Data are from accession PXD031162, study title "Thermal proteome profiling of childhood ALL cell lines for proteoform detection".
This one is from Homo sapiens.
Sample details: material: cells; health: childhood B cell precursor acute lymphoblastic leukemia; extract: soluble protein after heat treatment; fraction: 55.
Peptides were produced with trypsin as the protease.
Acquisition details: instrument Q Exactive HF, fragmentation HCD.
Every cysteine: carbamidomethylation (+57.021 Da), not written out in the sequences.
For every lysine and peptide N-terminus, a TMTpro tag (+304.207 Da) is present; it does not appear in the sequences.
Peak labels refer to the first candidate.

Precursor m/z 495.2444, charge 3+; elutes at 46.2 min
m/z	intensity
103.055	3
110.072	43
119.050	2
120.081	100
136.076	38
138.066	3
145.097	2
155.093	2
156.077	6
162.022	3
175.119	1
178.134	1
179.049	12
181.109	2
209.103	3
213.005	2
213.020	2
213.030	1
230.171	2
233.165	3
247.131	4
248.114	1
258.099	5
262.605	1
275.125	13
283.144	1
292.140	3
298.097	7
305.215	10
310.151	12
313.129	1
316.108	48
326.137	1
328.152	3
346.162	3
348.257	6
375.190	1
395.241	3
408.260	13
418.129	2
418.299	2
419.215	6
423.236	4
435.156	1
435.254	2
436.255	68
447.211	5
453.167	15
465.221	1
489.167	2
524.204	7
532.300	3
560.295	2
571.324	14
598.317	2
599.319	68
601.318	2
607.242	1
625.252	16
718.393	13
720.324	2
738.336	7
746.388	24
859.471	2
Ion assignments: 179.049: y1, 316.108: y2, 453.167: y3, 524.204: y4, 262.605: y4²⁺, 625.252: y5, 313.129: y5²⁺, 738.336: y6, 436.255: b1, 599.319: b2, 746.388: b3, 859.471: b4, 298.097: y2-H2O, 435.156: y3-H2O, 607.242: y5-H2O, 720.324: y6-H2O, 408.260: a1, 571.324: a2, 718.393: a3, 181.109: AH-CO internal, 209.103: AH internal, 247.131: HH-CO internal, 275.125: HH internal, 292.140: TAH-H2O internal, 310.151: TAH internal, 346.162: AHH internal, 423.236: LTAH internal, 447.211: TAHH internal, 110.072: imm. H, 120.081: imm. F, 136.076: imm. Y, 305.215: intact tag
ID: MYFLTAHHC
P(correct): 0.99
Modifications: only the fixed ones; Monoisotopic mass: 1482.7073 Da; Precursor mass error: +2.8 ppm; Explained intensity: 87%; Backbone bonds with an ion: 8 of 8; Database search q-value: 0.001; Observed mass: 1482.711 Da; Residues the ladder does not order: none